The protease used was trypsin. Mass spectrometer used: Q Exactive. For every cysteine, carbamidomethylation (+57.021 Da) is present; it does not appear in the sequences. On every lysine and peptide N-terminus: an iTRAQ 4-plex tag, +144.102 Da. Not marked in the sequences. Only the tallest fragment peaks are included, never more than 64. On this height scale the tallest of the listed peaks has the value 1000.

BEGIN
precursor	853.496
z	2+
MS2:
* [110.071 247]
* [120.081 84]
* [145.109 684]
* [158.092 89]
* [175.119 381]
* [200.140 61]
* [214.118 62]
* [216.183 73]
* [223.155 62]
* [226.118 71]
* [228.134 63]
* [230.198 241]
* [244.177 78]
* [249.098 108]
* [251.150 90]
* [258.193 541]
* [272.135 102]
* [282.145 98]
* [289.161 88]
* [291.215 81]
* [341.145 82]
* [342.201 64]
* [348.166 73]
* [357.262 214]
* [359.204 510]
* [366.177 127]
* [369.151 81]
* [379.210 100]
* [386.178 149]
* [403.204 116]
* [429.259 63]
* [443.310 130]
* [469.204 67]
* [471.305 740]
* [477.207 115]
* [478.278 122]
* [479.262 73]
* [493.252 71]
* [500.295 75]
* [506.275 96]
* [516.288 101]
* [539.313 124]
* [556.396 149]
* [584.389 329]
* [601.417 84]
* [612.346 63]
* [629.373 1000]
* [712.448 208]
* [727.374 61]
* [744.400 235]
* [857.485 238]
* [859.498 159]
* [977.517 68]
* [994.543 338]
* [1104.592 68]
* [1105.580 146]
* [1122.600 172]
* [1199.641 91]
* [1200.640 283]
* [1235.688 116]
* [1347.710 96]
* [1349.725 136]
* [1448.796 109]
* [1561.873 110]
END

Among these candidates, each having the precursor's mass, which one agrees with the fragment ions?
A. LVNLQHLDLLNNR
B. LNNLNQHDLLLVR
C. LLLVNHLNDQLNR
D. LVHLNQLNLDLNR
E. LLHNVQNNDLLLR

Answer A: LVNLQHLDLLNNR. b and y ions matched to peaks: 18 for A, 3 for B, 4 for C, 8 for D and 4 for E.

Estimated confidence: confident, 99%
Identified fragments:
m/z 175.119: y1
m/z 289.161: y2
m/z 403.204: y3
m/z 516.288: y4
m/z 629.373: y5
m/z 744.400: y6
m/z 857.485: y7
m/z 994.543: y8
m/z 1122.600: y9
m/z 1235.688: y10
m/z 1349.725: y11
m/z 1448.796: y12
m/z 258.193: b1
m/z 357.262: b2
m/z 471.305: b3
m/z 584.389: b4
m/z 712.448: b5
m/z 539.313: b8²⁺
m/z 158.092: y1-NH3
m/z 272.135: y2-NH3
m/z 386.178: y3-NH3
m/z 612.346: y5-NH3
m/z 727.374: y6-NH3
m/z 977.517: y8-NH3
m/z 1104.592: y9-H2O
m/z 1105.580: y9-NH3
m/z 230.198: a1
m/z 443.310: a3
m/z 556.396: a4
m/z 200.140: internal NL-CO
m/z 214.118: internal VN
m/z 223.155: internal HL-CO
m/z 228.134: internal NL
m/z 251.150: internal HL
m/z 342.201: internal LDL
m/z 366.177: internal HLD
m/z 379.210: internal LQH
m/z 479.262: internal HLDL
m/z 493.252: internal NLQH
m/z 110.071: immonium H
m/z 145.109: intact tag